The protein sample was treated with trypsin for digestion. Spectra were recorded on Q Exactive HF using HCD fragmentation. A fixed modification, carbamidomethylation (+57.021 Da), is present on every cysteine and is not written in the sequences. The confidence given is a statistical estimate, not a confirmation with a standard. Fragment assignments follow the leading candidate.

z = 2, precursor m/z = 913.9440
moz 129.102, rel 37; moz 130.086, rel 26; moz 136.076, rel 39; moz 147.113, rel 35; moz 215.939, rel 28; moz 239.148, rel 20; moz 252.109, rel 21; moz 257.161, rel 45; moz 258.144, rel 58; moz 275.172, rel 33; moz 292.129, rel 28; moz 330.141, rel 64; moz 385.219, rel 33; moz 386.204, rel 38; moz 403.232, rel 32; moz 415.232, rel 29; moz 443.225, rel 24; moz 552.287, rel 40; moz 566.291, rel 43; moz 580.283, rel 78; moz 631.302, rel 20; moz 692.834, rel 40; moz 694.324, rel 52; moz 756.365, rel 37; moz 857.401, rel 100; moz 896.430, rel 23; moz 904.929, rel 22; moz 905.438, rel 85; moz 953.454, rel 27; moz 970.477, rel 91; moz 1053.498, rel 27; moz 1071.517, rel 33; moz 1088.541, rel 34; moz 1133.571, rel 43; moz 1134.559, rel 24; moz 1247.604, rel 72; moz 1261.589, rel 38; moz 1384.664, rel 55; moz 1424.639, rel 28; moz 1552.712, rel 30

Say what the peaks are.
y1+ = 147.113, y2+ = 275.172, y3+ = 403.232, y4+ = 566.291, y5+ = 756.365, y8+ = 1133.571, y9+ = 1247.604, y10+ = 1384.664, y10++ = 692.834, b4+ = 330.141, b5+ = 443.225, b6+ = 580.283, b7+ = 694.324, b8+ = 857.401, b9+ = 970.477, b10+ = 1071.517, b11+ = 1261.589, b11++ = 631.302, b12+ = 1424.639, b13+ = 1552.712, y1-H2O+ = 129.102, y1-NH3+ = 130.086, y2-H2O+ = 257.161, y2-NH3+ = 258.144, y3-H2O+ = 385.219, y3-NH3+ = 386.204, b9-NH3+ = 953.454, b10-H2O+ = 1053.498, a5+ = 415.232, a6+ = 552.287, parent-H2O++ = 904.929, parent-NH3++ = 905.438, int HN = 252.109, int TW[Trp->Kynurenin] = 292.129, imm Y = 136.076

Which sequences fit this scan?
ASGNIHNYLTW[Trp->Kynurenin]YQQK
Chance of being right: 90%
Next best: -